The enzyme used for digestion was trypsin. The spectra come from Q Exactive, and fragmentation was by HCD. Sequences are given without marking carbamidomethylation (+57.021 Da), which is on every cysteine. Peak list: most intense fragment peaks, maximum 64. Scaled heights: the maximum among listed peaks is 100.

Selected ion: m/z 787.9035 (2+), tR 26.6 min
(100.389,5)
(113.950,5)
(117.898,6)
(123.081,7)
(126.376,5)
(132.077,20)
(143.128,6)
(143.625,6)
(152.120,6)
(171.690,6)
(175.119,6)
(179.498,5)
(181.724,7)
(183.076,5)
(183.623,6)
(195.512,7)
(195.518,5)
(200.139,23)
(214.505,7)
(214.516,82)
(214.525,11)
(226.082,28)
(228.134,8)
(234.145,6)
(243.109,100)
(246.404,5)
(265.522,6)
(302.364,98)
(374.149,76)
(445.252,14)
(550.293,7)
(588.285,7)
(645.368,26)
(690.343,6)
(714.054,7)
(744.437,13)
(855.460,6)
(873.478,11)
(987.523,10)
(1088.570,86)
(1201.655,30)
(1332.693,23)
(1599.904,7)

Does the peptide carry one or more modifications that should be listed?
None to report.

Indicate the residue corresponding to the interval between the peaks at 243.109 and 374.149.
The gap comes to 131.040. The residue that fits is methionine (M), residue mass 131.040.

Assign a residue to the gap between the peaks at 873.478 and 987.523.
Here the gap is 114.045, a match for asparagine (N) with its residue mass of 114.043.

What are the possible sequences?
NQMITNEVSIQAAR [0.99]

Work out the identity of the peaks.
175.119,y1
445.252,y4
645.368,y6
744.437,y7
873.478,y8
987.523,y9
1088.570,y10
1201.655,y11
1332.693,y12
243.109,b2
374.149,b3
588.285,b5
855.460,y8-H2O
226.082,b2-NH3

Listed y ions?
y1, y4, y6, y7, y8, y9, y10, y11 and y12.